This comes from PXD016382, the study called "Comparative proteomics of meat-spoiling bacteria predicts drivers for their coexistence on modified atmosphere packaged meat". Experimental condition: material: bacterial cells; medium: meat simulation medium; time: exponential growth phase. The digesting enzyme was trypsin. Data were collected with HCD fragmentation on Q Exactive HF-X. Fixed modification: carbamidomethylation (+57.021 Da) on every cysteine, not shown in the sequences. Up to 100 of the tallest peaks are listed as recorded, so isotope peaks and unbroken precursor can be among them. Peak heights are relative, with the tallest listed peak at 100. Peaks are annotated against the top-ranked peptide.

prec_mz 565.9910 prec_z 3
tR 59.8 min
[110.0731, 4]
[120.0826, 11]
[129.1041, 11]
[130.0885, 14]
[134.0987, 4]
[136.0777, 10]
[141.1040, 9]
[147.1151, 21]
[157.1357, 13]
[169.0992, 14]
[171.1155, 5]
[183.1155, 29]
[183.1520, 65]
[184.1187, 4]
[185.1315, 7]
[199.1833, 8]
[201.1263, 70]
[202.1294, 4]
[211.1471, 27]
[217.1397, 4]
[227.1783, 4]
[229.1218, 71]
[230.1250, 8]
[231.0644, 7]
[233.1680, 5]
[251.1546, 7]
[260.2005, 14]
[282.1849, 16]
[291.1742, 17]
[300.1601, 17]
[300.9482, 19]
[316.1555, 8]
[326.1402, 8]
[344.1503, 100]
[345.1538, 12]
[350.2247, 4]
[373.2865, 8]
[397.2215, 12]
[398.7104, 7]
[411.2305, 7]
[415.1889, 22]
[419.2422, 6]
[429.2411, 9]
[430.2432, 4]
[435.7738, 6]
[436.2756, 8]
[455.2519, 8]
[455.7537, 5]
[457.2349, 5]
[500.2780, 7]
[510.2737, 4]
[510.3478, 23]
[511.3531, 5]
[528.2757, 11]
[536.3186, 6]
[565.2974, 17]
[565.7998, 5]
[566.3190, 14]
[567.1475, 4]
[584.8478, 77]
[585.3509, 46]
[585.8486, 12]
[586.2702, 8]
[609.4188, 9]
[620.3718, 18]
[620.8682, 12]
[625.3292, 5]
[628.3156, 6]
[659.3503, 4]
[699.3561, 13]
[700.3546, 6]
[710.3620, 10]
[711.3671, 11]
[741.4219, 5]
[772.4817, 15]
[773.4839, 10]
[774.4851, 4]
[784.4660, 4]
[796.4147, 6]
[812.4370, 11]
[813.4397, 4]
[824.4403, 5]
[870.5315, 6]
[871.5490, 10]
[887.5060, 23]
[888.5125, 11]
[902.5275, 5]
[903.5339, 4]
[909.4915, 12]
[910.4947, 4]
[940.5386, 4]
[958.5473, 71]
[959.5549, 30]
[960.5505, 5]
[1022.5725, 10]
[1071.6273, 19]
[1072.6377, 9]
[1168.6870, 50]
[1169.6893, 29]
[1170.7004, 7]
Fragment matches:
  344.1503 b3
  584.8478 y10(2+)
  229.1218 b2
  958.5473 y8
  201.1263 a2
  183.1520 int(PI-CO)
  1168.6870 y10
  585.3509 y10(2+) 13C
  959.5549 y8 13C
  1169.6893 y10 13C
  211.1471 int(PI)
  887.5060 y7
  510.3478 y4
  415.1889 int(DDLA)
  147.1151 y1
  1071.6273 y9
  620.3718 y11(2+)
  300.1601 int(DLA)
  282.1849 int(LAP)
  772.4817 y6
  169.0992 int(AP)
  130.0885 y1-NH3
  260.2005 y2
  157.1357 int(LA-CO)
  345.1538 b3 13C
  620.8682 y11(2+) 13C
  585.8486 y10(2+) 13C2
  888.5125 y7 13C
  528.2757 b5
  129.1041 y1-H2O
  773.4839 y6 13C
  136.0777 Y immonium
  429.2411 a4
  609.4188 y5
  1072.6377 y9 13C
  141.1040 int(AP-CO)
  373.2865 y3
  316.1555 a3
  199.1833 int(LI-CO)
  230.1250 b2 13C
  326.1402 b3-H2O
  185.1315 int(LA)
  251.1546 int(HL)
  500.2780 a5
  1170.7004 y10 13C2
  231.0644 int(DD)
  536.3186 y9(2+)
  960.5505 y8 13C2
  511.3531 y4 13C
  457.2349 b4
  625.3292 b6
  774.4851 y6 13C2
  659.3503 int(PIADYV)
  110.0731 H immonium
  430.2432 a4 13C
  940.5386 y8-H2O
  227.1783 int(LI)
  350.2247 int(VHL)
  202.1294 a2 13C
Suggested sequence: LDDLAPIADYVHLIK
Confidence: 99%
Elemental formula: C79H126N18O23; Mass error: +15.8 ppm; From protein: ABC transporter ATP-binding protein (BTBSAS_40018, A0A1D2K9G5)